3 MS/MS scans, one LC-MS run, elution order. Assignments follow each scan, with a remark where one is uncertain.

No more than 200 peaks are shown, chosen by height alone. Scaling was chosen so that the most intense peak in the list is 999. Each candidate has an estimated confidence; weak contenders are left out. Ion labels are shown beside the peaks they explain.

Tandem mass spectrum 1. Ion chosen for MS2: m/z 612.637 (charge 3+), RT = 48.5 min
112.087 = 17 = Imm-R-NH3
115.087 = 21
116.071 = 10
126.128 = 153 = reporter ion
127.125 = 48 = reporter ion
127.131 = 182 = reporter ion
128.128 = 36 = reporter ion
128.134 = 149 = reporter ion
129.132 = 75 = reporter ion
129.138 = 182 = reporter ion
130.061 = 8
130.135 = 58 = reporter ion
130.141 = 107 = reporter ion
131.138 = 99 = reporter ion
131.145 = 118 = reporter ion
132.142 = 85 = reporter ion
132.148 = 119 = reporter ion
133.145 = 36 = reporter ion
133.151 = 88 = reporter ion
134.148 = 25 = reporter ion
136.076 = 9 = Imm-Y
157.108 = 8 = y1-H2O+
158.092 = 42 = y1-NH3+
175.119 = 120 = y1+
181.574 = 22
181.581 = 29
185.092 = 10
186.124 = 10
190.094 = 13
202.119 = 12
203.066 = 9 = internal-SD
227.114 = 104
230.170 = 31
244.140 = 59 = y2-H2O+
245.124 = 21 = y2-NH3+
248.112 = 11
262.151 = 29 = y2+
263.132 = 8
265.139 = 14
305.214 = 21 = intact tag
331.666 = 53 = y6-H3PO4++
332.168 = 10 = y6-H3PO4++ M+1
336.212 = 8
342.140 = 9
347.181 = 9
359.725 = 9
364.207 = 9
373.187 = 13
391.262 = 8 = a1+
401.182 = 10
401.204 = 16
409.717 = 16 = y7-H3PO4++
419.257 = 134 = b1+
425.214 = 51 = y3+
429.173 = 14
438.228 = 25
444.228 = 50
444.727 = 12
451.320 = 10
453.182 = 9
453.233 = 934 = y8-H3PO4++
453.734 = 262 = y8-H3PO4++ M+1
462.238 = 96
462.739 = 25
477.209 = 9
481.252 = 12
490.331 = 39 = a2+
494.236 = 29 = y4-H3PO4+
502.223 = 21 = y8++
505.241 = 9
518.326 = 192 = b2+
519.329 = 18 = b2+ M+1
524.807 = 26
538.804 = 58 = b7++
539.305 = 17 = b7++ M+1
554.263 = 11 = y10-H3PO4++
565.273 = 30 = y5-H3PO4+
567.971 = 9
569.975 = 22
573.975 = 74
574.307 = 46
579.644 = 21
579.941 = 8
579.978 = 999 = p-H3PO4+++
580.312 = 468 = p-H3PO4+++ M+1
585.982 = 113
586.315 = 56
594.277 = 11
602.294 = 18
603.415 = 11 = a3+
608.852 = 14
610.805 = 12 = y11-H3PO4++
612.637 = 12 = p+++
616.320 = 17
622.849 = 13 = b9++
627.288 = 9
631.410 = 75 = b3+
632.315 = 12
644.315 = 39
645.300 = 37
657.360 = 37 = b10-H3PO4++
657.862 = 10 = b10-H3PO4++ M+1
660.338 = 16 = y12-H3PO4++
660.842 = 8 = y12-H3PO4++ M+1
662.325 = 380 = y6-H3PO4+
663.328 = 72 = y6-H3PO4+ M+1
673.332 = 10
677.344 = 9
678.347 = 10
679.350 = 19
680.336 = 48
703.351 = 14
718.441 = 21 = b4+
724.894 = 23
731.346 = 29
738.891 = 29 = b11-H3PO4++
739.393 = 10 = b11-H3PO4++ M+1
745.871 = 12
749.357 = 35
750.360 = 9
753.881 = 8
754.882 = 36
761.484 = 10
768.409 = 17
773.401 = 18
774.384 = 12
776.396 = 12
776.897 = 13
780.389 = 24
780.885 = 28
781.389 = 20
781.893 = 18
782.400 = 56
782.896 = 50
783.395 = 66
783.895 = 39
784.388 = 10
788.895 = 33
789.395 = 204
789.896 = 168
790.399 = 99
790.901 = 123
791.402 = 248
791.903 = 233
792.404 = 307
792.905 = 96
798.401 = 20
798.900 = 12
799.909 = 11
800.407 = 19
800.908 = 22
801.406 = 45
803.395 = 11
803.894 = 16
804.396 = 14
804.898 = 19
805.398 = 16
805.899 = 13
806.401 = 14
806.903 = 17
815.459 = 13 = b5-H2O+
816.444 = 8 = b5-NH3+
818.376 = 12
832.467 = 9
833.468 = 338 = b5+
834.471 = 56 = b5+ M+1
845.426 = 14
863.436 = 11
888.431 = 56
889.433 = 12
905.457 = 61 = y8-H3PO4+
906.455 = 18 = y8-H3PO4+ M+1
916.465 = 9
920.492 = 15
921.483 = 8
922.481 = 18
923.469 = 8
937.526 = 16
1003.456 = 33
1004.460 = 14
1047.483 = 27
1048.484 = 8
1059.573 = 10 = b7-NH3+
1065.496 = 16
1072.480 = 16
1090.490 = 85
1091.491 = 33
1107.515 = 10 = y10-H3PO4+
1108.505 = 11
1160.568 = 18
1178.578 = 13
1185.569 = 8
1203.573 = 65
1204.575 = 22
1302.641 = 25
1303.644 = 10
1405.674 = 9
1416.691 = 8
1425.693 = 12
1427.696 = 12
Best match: [+304.2071]-NVLSDSRPAS[+79.9663]YSR
Confidence: high, 99%
Matched intensity: 60%; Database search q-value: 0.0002; From protein: Coronin-1B (Coro1b, Q9WUM3); Measured neutral mass: 1834.889 Da

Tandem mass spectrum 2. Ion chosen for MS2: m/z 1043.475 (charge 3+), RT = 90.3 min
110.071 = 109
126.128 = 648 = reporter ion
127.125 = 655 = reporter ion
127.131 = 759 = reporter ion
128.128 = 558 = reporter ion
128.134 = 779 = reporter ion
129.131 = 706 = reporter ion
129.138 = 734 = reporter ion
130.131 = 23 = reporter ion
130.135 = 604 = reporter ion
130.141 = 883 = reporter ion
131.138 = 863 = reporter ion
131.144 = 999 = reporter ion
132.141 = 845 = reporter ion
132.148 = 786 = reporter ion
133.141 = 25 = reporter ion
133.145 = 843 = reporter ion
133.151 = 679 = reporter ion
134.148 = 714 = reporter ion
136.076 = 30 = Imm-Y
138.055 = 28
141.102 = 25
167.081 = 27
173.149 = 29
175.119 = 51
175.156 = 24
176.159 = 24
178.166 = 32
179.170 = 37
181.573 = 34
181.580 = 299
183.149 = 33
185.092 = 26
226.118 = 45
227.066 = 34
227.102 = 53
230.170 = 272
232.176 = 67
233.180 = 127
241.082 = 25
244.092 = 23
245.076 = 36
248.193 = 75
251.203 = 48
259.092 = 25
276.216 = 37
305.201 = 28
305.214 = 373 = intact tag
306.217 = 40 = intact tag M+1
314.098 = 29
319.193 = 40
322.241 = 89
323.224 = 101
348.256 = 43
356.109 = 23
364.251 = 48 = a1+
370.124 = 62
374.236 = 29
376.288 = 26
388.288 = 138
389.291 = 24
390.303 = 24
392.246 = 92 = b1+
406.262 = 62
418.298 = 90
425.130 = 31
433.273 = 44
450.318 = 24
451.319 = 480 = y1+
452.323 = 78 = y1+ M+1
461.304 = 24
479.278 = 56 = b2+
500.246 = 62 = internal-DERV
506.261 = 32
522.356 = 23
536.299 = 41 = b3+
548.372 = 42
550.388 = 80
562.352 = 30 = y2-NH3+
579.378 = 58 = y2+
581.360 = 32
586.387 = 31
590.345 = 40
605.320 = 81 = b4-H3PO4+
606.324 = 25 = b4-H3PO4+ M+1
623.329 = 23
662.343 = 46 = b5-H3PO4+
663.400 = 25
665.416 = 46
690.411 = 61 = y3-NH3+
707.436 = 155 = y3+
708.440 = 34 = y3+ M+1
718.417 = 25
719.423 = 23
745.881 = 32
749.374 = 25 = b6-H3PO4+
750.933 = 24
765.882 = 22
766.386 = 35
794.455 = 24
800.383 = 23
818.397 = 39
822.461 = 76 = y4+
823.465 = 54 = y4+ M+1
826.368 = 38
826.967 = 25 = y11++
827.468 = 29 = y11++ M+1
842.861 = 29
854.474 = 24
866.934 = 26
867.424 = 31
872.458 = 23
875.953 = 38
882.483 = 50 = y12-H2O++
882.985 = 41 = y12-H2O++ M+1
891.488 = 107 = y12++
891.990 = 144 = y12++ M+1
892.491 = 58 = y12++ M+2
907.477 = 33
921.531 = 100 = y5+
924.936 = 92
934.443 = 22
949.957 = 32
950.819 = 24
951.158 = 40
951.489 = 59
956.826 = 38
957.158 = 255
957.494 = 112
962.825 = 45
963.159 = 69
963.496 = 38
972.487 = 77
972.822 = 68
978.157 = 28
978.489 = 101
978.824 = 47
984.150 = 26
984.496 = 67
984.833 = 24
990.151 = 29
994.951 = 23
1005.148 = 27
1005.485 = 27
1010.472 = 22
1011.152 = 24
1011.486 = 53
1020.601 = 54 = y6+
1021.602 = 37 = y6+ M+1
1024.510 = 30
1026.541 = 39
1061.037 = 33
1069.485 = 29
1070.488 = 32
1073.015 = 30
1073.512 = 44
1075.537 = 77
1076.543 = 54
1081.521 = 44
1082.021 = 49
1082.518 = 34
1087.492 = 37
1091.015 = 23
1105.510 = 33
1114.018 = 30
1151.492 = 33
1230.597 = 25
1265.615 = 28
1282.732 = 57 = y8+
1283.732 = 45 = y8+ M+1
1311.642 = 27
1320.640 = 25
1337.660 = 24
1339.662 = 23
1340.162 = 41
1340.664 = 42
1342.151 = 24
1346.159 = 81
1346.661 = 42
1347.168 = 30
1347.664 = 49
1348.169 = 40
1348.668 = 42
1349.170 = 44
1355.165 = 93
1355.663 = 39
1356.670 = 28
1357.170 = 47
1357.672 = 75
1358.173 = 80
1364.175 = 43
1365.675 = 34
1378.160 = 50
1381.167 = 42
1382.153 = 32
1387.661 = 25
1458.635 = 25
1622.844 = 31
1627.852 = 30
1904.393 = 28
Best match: [+304.2071]-SSGS[+79.9663]GSS[+79.9663]M[+15.9949]ADERVDYVVVDQQK[+304.2071]
Confidence: low, 40%
Also possible: [+304.2071]-SSGS[+79.9663]GS[+79.9663]SM[+15.9949]ADERVDYVVVDQQK[+304.2071] - low, 40%; [+304.2071]-SSGSGS[+79.9663]S[+79.9663]M[+15.9949]ADERVDYVVVDQQK[+304.2071] - very low, 15%
The doubt is over which residue is modified.
From protein: GRB2-associated-binding protein 1 (Gab1, Q9QYY0); Measured neutral mass: 3127.403 Da

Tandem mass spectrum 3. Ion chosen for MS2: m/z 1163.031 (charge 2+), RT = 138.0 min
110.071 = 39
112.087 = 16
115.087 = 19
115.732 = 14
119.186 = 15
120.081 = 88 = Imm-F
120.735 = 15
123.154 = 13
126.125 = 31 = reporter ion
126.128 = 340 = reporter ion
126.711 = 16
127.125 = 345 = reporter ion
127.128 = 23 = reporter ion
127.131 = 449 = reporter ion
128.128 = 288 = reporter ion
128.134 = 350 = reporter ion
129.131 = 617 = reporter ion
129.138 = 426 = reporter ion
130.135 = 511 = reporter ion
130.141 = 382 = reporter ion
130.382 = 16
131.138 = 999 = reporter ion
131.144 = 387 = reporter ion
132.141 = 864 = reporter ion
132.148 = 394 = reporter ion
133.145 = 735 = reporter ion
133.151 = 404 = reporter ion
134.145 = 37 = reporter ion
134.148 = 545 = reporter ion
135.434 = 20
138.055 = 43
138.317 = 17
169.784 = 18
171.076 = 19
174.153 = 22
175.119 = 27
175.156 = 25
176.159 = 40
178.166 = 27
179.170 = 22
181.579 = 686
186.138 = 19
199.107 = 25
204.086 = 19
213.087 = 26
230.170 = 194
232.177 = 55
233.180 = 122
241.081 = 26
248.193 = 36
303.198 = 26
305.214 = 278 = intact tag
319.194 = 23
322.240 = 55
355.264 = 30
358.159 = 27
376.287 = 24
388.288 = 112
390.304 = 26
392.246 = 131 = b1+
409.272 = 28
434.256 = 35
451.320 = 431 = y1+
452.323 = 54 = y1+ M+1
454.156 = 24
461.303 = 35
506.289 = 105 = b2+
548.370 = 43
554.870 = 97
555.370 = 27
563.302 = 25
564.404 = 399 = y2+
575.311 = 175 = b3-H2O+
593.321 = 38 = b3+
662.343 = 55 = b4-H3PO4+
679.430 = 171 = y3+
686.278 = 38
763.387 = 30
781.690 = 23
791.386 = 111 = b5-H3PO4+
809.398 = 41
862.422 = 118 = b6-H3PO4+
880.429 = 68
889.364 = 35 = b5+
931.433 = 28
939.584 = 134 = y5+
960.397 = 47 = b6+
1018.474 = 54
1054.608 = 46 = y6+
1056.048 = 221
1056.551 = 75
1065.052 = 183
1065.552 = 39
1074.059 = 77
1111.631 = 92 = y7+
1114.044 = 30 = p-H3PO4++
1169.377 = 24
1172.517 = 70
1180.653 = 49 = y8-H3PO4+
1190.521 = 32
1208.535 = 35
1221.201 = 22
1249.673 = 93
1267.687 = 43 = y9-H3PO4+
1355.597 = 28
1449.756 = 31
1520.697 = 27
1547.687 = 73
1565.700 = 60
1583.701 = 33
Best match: [+304.2071]-SNSS[+79.9663]EASS[+79.9663]GDFLDLK[+304.2071]
Confidence: fairly high, 85%
Also possible: [+304.2071]-SNSS[+79.9663]EAS[+79.9663]SGDFLDLK[+304.2071] - very low, 5%; [+304.2071]-SNS[+79.9663]SEASS[+79.9663]GDFLDLK[+304.2071] - very low, 5%
The doubt is over which residue is modified.
Matched intensity: 74%; From protein: Jupiter microtubule associated homolog 1 (Jpt1, P97825); Measured neutral mass: 2324.047 Da

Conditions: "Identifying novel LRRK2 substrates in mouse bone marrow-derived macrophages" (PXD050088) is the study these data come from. Species sampled: Mus musculus. The study asks how the Parkinson's disease-linked LRRK2 G2019S variant, and a kinase-dead D1994A mutant, change LRRK2 substrate phosphorylation in mouse bone marrow-derived macrophages after lysosomal damage. Wild-type and mutant macrophages, untreated or treated with LLOMe, were compared by TMTpro 16-plex proteomics and phosphoproteomics with four replicates per condition. Sample conditions: material: bone marrow-derived macrophages. Protease used: trypsin. The measurements used Orbitrap Eclipse as the mass spectrometer and HCD for fragmentation.